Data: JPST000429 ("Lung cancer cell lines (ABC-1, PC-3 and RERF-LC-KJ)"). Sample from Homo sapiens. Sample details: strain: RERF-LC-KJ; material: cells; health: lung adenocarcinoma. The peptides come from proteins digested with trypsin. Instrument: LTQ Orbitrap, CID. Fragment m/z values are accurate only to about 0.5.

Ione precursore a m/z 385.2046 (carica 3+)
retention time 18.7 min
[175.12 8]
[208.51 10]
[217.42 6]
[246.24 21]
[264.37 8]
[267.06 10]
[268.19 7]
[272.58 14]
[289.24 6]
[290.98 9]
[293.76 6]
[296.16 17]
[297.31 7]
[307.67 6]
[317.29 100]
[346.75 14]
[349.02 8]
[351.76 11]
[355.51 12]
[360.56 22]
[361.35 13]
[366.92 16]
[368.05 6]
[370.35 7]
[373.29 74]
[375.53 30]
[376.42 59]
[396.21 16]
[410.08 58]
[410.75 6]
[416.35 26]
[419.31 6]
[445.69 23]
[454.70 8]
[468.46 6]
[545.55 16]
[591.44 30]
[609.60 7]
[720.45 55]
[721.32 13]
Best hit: ERPPEEVAAR (likely, 80%); KTSQSTSVSTK (unlikely, 15%)
The fragments do not clearly separate these candidates.
Neutral mass: 1152.592 Da
Explained peaks (first sequence):
  175.12 y1
  246.24 y2
  264.37 y5-H2O²⁺
  317.29 y3
  416.35 y4
  419.31 b7²⁺
  454.70 b8²⁺
  545.55 y5
  591.44 b5-H2O
  609.60 b5
  720.45 b6-H2O
  721.32 b6-H2O M+1